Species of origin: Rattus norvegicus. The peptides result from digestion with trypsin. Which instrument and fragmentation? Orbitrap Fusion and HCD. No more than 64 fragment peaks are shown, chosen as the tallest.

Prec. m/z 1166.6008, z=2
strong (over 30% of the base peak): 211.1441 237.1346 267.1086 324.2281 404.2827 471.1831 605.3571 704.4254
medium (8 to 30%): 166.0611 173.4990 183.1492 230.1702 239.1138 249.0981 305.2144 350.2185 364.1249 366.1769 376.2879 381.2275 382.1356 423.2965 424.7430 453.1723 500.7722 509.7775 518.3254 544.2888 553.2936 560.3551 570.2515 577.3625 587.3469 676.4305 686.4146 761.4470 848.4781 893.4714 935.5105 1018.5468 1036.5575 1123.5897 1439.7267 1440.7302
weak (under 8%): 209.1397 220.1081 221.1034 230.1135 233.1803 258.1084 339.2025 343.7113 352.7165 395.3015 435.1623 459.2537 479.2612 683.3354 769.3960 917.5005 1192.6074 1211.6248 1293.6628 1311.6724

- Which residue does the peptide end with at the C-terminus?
  A (alanine).

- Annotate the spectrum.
  y4 (471.18), y5 (570.25), y6 (683.34), y8 (893.47), b1 (404.28), b2 (518.33), b3 (605.36), b4 (704.43), b5 (761.45), b6 (848.48), b7 (935.51), b8 (1036.56), b9 (1123.59), b11 (1311.67), b12 (1439.73), y4-H2O (453.17), b3-H2O (587.35), b4-H2O (686.41), b7-H2O (917.50), b8-H2O (1018.55), b10-H2O (1192.61), b11-H2O (1293.66), a1 (376.29), a3 (577.36), a4 (676.43), internal PL-CO (183.15), internal VH-CO (209.14), internal PL (211.14), internal TQ (230.11), internal VH (237.13), internal HE-CO (239.11), internal HE-H2O (249.10), internal HE (267.11), internal PLL (324.23), internal QPL (339.20), internal LVH (350.22), internal HED-H2O (364.12), internal VHE (366.18), internal HED (382.14), internal PLLV (423.30), internal LVHE (479.26), internal PLLVH (560.36), cleaved tag (305.21), b12 M+1 (1440.73)

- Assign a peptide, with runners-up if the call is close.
  [TMTpro]-VNSVGSSTSSTQPLLVHEDA
Posterior probability: 99%

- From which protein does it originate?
  Mast/stem cell growth factor receptor (Kit, Q63116), residues 959 to 978.